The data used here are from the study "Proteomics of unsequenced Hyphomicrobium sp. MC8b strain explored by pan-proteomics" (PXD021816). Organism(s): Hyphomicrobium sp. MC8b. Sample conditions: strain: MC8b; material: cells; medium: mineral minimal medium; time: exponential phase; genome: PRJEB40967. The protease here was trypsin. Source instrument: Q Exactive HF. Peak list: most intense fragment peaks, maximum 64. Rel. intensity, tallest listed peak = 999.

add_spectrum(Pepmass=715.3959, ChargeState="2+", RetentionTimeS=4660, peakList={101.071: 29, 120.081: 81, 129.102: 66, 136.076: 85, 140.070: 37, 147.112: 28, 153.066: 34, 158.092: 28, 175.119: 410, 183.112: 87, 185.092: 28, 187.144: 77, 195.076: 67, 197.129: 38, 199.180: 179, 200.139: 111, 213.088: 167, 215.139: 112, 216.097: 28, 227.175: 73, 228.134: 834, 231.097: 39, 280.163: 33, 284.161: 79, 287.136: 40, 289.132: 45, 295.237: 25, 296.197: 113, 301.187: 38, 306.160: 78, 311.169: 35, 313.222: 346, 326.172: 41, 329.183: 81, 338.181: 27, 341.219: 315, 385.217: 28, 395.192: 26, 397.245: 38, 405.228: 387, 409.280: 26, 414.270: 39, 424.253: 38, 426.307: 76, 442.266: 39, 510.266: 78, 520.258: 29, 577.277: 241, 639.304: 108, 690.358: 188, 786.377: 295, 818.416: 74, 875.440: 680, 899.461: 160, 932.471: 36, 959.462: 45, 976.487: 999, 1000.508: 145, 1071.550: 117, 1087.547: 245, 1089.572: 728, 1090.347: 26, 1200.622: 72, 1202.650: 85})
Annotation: immonium Q at 101.071, y1-NH3+ at 158.092, y1+ at 175.119, internal-LT-CO at 187.144, internal-LT-H2O at 197.129, internal-LI-CO at 199.180, a3+ at 200.139, internal-LT at 215.139, internal-LI at 227.175, b3+ at 228.134, internal-TGQ at 287.136, y2-NH3+ at 289.132, y2+ at 306.160, a4+ at 313.222, b4+ at 341.219, y3+ at 405.228, y4+ at 520.258, y5+ at 577.277, y6+ at 690.358, y7+ at 818.416, y8+ at 875.440, y9-NH3+ at 959.462, y9+ at 976.487, y10+ at 1089.572, y11+ at 1202.650
Top hit: GGLILTGQLGDVMR
Match probability: 0.99
Lower-ranked matches: none in contention
Modified residues: none | Molecular formula: C61H108N18O19S | Monoisotopic mass: 1428.7759 Da | Mass error: +1.0 ppm | Explained intensity: 69% | Bonds covered: 11 of 13 | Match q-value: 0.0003 | Protein match: Lon protease (lon, A0A1I7MTX0)